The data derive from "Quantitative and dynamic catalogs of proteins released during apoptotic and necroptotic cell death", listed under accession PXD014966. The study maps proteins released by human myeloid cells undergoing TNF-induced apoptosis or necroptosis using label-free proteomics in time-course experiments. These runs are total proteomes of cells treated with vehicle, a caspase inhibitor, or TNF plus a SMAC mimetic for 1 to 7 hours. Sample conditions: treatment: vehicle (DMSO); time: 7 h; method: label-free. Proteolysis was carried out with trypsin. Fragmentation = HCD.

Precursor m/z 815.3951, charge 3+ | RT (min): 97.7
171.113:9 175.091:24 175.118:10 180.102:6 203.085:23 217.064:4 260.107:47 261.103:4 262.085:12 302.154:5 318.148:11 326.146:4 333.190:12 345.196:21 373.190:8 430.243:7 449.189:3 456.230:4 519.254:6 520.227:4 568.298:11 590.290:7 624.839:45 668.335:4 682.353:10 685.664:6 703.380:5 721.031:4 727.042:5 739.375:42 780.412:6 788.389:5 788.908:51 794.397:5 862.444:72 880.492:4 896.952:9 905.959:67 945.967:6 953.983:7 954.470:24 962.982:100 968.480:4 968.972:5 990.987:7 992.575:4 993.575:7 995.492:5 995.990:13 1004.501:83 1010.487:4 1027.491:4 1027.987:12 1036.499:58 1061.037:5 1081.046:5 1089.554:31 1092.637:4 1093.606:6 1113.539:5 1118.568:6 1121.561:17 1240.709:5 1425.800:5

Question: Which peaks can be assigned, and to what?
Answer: 175.12 y1 | 333.19 y3 | 519.25 y5 | 590.29 y6 | 703.38 y7 | 430.24 y8^2 | 568.30 y10^2 | 624.84 y11^2 | 682.35 y12^2 | 739.38 y13^2 | 788.91 y14^2 | 862.44 y15^2 | 905.96 y16^2 | 962.98 y17^2 | 1036.50 y18^2 | 1121.56 y20^2 | 203.09 b2 | 260.11 b3 | 373.19 b4 | 520.23 b5 | 1118.57 y10-17 | 896.95 y16-18^2 | 953.98 y17-18^2 | 1004.50 y18-64^2 | 1027.49 y18-18^2 | 1027.99 y18-17^2 | 1089.55 y20-64^2 | 456.23 b5-64 | 954.47 b17-18^2 | 175.09 a2 | 345.20 a4 | 171.11 GI internal | 262.09 M[Oxidation]N internal | 302.15 MGI internal | 318.15 GIM[Oxidation] internal | 449.19 MGIM[Oxidation] internal

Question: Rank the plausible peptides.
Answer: AMGIM[Oxidation]NSFVNDIFERIAGEASR (confidence 99%)

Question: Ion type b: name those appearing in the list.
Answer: b2, b3, b4 and b5.

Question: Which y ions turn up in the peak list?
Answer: y1, y3, y5, y6, y7, y8, y10, y11, y12, y13, y14, y15, y16, y17, y18 and y20.

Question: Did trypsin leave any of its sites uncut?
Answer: No cut occurred after R15, so the count is 1.

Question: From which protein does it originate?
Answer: Histone H2B type 1-D (H2BC5, P58876), residues 59 to 80; number of other genes with the same peptide: 11.